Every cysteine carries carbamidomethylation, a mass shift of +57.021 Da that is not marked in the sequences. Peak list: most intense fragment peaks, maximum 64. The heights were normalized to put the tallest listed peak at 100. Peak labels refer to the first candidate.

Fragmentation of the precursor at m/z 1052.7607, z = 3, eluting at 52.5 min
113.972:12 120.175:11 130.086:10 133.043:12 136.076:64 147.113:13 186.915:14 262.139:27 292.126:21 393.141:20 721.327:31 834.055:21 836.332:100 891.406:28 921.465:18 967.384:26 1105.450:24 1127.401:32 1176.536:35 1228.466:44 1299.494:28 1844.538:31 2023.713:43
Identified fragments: 130.086 = y1-NH3, 133.043 = imm(C(cam)), 136.076 = imm(Y), 147.113 = y1, 262.139 = y2, 292.126 = int(YQ), 393.141 = b3, 721.327 = y6, 836.332 = y7, 967.384 = y8, 1127.401 = y9, 1176.536 = b11, 1228.466 = y10, 1299.494 = y11
Possible peptides:
* YNDVGSRPESACTEYQATCMN(deam)GECIDK | 90%
Molecular formula: C126H194N36O51S4; Calculated mass: 3155.2577 Da; Error: +0.8 ppm; Matched intensity: 70%; Cleavages seen: 10 of 26; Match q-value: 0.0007; Protein match: Terribly reduced optic lobes, isoform BD (trol, A0ACD4DAU3); Residues: 1428-1454; Organism: Drosophila melanogaster; Neutral mass: 3155.260 Da; Residues whose order the peaks leave open: Y1-D3, V4-A11, C12-Q16, G22-I25

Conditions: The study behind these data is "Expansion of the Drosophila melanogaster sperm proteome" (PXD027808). The sample derives from Drosophila melanogaster. Sample details: strain: w1118; material: sperm from seminal vesicles; time: 7 days old; medium: cornmeal medium. For digestion, trypsin was used. The measurements were made on Q Exactive.